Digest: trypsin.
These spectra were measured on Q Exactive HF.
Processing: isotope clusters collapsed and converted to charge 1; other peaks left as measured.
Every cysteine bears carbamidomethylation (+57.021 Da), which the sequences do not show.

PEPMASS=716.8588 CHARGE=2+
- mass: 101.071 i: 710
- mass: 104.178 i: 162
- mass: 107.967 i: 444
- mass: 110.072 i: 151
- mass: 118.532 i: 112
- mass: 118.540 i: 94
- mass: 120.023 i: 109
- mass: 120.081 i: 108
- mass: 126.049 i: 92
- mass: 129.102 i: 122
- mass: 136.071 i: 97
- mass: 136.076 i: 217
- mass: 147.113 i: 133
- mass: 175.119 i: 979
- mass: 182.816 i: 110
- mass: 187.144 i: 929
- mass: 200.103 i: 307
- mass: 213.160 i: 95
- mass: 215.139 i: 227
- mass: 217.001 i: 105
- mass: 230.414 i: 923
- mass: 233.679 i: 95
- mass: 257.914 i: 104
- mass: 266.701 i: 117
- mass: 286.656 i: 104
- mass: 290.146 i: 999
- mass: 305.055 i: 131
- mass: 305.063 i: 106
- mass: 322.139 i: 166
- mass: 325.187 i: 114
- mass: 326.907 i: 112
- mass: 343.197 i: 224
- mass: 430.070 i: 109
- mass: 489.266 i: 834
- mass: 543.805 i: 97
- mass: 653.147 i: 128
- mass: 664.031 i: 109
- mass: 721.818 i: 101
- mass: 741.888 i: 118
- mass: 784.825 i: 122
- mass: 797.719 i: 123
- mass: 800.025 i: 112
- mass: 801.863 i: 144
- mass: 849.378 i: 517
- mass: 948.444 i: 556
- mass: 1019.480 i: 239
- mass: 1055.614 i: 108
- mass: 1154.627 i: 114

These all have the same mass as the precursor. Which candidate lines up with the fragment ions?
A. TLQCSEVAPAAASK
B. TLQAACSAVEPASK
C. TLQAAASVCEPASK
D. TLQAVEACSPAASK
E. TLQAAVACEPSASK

Choice E, TLQAAVACEPSASK. Ion matches (b and y): 3 for A, 5 for B, 5 for C, 4 for D and 7 for E.

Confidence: very high, 99%
Annotation: 101.07 (imm. Q), 129.10 (y1-H2O), 147.11 (y1), 187.14 (a2), 215.14 (b2), 325.19 (b3-H2O), 343.20 (b3), 489.27 (y5), 849.38 (y8), 948.44 (y9), 1019.48 (y10)